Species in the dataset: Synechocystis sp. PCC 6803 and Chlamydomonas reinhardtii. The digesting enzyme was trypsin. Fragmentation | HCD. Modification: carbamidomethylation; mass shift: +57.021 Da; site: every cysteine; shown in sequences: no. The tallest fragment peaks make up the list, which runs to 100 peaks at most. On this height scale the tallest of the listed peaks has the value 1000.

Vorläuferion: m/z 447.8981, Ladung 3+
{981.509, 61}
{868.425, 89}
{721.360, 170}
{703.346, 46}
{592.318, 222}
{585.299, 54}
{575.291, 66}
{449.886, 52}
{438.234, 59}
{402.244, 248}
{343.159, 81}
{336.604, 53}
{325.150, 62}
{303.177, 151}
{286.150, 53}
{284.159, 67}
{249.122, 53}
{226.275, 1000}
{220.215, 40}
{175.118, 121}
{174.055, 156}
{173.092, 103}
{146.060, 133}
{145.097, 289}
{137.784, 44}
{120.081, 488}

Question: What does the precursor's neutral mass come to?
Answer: From (m/z − 1.00728) × 3 we get 1340.672 Da.

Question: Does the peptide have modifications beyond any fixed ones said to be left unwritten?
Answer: Modified: yes (oxidation to kynurenine on W8).

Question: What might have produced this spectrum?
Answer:
* TASTLFEW[+3.9949]VQR, probability 90%

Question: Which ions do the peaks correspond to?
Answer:
mz,ion
120.081,immonium F
145.097,a2
173.092,b2
175.118,y1
286.150,y2-17
303.177,y2
343.159,b4-18
402.244,y3
575.291,y4-17
585.299,y9^2
592.318,y4
703.346,y5-18
721.360,y5
868.425,y6
981.509,y7

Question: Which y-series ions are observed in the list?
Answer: y1, y2, y3, y4, y5, y6, y7 and y9.

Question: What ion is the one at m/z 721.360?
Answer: m/z 721.360 is labelled y5, which refers to the last 5 residues (EWVQR), charge 1+.